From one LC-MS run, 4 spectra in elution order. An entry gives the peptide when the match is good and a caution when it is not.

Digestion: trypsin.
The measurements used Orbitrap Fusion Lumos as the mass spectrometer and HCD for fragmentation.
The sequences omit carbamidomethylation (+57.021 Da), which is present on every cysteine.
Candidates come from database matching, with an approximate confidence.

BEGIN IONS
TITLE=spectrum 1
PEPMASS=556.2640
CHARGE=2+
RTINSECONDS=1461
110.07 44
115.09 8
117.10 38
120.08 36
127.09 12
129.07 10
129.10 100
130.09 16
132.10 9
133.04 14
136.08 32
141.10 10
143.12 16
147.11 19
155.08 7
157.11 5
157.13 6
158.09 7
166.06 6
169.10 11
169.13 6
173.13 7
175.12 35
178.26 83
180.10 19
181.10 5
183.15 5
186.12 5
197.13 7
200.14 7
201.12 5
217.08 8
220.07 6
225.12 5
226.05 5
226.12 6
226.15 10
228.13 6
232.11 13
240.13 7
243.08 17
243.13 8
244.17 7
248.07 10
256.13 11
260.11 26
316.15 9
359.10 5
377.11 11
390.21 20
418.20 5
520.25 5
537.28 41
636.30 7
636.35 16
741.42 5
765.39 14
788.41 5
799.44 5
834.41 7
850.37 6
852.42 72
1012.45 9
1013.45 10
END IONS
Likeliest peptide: VCSEVFGSAR - confident, 99%
Mods: only the fixed ones
Mass error: +0.6 ppm
Intensity explained: 37%
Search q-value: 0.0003
Marked peaks: y1 175.12, y4 390.21, y5 537.28, y6 636.35, y7 765.39, y8 852.42, y9 1012.45, b2 260.11, y1-H2O 157.11, y1-NH3 158.09, y5-NH3 520.25, y8-H2O 834.41, y8-NH3++ 418.20, a2 232.11, internal-SEV 316.15, internal-CSE-H2O 359.10, internal-CSE 377.11, imm. F 120.08, imm. C(cam) 133.04, y9 M+1 1013.45

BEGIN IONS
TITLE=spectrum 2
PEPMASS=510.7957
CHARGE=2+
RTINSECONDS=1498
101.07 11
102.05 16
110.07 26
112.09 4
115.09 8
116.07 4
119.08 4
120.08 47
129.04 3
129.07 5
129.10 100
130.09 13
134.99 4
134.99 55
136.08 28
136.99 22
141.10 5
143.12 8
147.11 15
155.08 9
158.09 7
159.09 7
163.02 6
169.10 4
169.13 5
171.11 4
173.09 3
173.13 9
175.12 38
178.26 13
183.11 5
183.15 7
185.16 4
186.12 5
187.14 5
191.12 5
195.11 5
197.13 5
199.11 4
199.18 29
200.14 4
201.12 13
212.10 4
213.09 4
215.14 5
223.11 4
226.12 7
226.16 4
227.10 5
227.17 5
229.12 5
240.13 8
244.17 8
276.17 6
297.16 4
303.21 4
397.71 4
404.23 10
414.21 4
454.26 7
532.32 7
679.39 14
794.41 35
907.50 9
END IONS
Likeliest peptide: LLDFAKASR - leaning, 75%; alternatively something else - doubtful, 25%
Marked peaks: y1 175.12, y5 532.32, y6 679.39, y7 794.41, y7++ 397.71, y8 907.50, y8++ 454.26, b2 227.17, y1-NH3 158.09, a2 199.18, imm. R-NH3 112.09, imm. F 120.08

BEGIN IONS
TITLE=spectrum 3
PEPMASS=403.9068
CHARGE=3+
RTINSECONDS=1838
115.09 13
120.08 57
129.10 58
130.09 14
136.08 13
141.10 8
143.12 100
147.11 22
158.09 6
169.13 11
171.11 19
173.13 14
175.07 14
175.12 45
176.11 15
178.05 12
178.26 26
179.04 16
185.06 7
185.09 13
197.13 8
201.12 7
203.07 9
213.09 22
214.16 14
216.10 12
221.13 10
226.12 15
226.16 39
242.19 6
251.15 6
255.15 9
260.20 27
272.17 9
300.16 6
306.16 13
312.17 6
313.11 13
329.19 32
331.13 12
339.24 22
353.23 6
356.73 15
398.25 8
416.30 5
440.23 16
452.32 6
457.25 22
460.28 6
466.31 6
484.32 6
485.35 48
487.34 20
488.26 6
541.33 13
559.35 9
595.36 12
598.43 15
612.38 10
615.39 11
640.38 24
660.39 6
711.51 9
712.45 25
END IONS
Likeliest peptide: IQRLEPVAQR - doubtful, 35%; alternatively KPEPCKPILK - doubtful, 5%; alternatively something else - tentative, 60%
The fragments do not clearly separate these candidates.
Marked peaks (best match): y1 175.12, b3 398.25, b5 640.38, y1-NH3 158.09, a2 214.16, a5 612.38

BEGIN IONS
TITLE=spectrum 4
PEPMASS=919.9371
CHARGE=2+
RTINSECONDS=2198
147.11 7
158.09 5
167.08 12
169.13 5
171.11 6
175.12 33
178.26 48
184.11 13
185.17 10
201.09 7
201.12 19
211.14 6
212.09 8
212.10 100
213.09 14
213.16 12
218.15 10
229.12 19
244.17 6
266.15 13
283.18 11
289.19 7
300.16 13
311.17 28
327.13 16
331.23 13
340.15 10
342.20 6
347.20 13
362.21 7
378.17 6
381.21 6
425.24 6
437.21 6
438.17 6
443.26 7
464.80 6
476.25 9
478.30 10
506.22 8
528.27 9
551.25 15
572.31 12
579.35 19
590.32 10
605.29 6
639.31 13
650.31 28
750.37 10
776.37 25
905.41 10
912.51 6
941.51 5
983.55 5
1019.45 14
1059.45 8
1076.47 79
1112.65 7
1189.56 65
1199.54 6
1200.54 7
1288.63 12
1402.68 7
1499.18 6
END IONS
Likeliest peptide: (pyro)-QLDPNVIGNEHYETAR - confident, 99%
Mods: cyclisation to pyroglutamate on the N-terminus
Mass error: +0.1 ppm
Intensity explained: 44%
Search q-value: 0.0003
Marked peaks: y1 175.12, y3 347.20, y4 476.25, y5 639.31, y6 776.37, y7 905.41, y8 1019.45, y9 1076.47, y10 1189.56, y11 1288.63, y12 1402.68, y13++ 750.37, b3 340.15, b4 437.21, b5 551.25, b6 650.31, y1-NH3 158.09, y9-NH3 1059.45, internal-PNV 311.17, internal-DPN 327.13, internal-GNEH 438.17
Probably co-isolated: EVVAEVVKAPQVVAEAAK (2+), giving y1 147.11, y2 218.15, b2 229.12, y3 289.19, b5 528.27, y9 912.51, y10 983.55